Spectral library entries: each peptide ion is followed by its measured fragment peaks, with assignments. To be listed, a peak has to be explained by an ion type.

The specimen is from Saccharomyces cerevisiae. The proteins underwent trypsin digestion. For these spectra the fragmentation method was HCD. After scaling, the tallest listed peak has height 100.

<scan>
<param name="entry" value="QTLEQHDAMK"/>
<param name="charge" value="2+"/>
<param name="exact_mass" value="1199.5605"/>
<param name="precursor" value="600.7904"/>
<mz_array>101.071 102.055 104.053 110.071 129.103 130.087 147.113 202.119 212.104 215.140 230.114 243.135 253.094 278.155 349.191 417.690 453.211 464.220 591.785 592.281 712.307 834.378 835.367 858.383 906.401 971.466</mz_array>
<intensity_array>49 21 25 41 78 67 100 21 33 34 25 37 29 36 38 49 52 34 70 79 36 25 47 48 54 65</intensity_array>
<annotation>"a_1+" "imm E" "imm M" "imm H" "y_1-H2O+" "y_1-NH3+" "y_1+" "a_2+" "b_2-H2O+" "internal-TL" "b_2+" "internal-LE" "internal-HD" "y_2+" "y_3+" "b_7-H2O++" "b_8-H2O++" "y_4+" "prec-H2O++" "prec-NH3++" "y_6-NH3+" "b_7-H2O+" "b_7-NH3+" "y_7+" "b_8-NH3+" "y_8+"</annotation>
</scan>
Certainty: confident

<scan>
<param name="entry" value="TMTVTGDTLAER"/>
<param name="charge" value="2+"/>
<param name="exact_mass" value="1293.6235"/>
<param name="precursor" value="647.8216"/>
<mz_array>173.129 175.119 201.124 205.101 233.097 316.135 334.145 589.332 704.362 761.381 844.417 862.430 961.499 1062.542</mz_array>
<intensity_array>24 25 13 54 35 29 15 30 7 44 6 100 26 57</intensity_array>
<annotation>"internal-TV-CO" "y_1+" "internal-TV" "a_2+" "b_2+" "b_3-H2O+" "b_3+" "y_5+" "y_6+" "y_7+" "y_8-H2O+" "y_8+" "y_9+" "y_10+"</annotation>
</scan>
Certainty: confident

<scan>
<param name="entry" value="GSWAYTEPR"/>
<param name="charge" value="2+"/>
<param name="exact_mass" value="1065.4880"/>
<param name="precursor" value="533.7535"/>
<mz_array>136.076 159.092 175.119 255.146 272.174 313.132 331.142 502.267 665.328 736.366</mz_array>
<intensity_array>57 100 54 13 51 25 12 22 54 57</intensity_array>
<annotation>"imm Y" "imm W" "y_1+" "y_2-NH3+" "y_2+" "b_3-H2O+" "b_3+" "y_4+" "y_5+" "y_6+"</annotation>
</scan>
Certainty: confident